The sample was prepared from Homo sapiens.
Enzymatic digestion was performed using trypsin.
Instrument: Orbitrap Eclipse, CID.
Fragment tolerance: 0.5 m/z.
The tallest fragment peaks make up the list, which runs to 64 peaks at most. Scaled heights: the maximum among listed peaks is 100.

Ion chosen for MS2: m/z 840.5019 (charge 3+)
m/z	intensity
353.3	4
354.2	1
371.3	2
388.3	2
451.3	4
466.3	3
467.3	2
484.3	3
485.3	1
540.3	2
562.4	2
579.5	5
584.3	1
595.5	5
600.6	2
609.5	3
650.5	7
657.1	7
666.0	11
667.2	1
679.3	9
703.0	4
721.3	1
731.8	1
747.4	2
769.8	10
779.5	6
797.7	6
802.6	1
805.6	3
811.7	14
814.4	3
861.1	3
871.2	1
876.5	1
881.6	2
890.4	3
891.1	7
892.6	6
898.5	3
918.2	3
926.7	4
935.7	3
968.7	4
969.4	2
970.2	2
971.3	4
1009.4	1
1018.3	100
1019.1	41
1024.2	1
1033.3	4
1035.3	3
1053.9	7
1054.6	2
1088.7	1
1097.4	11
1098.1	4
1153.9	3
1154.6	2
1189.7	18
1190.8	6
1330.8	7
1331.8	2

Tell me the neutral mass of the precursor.
Computed: 2518.484 Da. Method: (m/z − 1.00728) × 3.

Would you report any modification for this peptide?
Yes, this peptide has a TMTpro tag on K9 and a TMTpro tag on K17.

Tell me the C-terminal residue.
K (lysine).

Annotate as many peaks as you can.
y1+ (451.3), y2+ (579.5), y8++ (595.5), y3+ (650.5), b9++ (666.0), y4+ (779.5), b12-H2O++ (805.6), y9++ (811.7), y10++ (861.1), y5+ (892.6), b8+ (898.5), y11++ (918.2), b14-H2O++ (926.7), b14++ (935.7), y12++ (968.7), b15++ (971.3), y13++ (1033.3), b16++ (1035.3), y8+ (1189.7), y8+ 13C (1190.8), b9+ (1330.8), b9+ 13C (1331.8)

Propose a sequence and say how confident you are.
LDIIETNVK[TMTpro]PSILEAQK[TMTpro]
Estimated confidence: secure
Lower-ranked matches: nothing close